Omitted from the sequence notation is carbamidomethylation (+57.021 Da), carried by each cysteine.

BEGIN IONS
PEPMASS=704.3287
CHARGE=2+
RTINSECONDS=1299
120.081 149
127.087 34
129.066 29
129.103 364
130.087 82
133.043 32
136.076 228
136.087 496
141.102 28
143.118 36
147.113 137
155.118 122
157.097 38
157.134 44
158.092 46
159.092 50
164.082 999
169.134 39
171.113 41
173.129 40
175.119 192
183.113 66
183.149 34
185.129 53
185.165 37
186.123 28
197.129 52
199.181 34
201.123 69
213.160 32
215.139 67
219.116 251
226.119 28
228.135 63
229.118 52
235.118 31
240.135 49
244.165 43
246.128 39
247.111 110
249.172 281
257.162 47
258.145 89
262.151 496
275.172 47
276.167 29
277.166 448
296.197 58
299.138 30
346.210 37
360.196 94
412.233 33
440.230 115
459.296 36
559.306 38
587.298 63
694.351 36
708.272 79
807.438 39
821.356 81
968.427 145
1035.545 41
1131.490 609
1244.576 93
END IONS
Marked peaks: y1 +R (175.119), y2 +S (262.151), y6 (708.272), y7 +I (821.356), y8 +F (968.427), y9 +Y (1131.490), y10 +I (1244.576), b1 +[+26.0157]-H (164.082), b2 +I (277.166), b3 +Y (440.230), b4 +F (587.298), y1-17 (158.092), a1 (136.087), a2 (249.172), a3 (412.233), a4 (559.306), internal IN (228.135), Imm-F (120.081), Imm-C(cam) (133.043), Imm-Y (136.076)
Putative peptide: [+26.0157]-HIYFINCGDSR, probability 85%
Mods: an acetaldehyde adduct on the N-terminus
Calculated mass: 1406.6401 Da
Intensity explained: 63%
Bond coverage: 7 of 10
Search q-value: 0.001
From protein: Protein phosphatase 1B (PPM1B, O75688)
Position in protein: 143-153
Measured neutral mass: 1406.643 Da
Order not fixed by the main ion series: N6-D9

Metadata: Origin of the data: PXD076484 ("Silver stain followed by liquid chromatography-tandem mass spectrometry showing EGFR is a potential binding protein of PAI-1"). Taxon: Homo sapiens. Recorded for this sample: strain: Panc-1; material: pancreatic ductal adenocarcinoma cells; treatment: pull-down with bait Flag-PAI-1; extract: anti-Flag immunoprecipitate. Digestion enzyme: trypsin. The instrument in this experiment was Q Exactive Plus; ions were fragmented by HCD.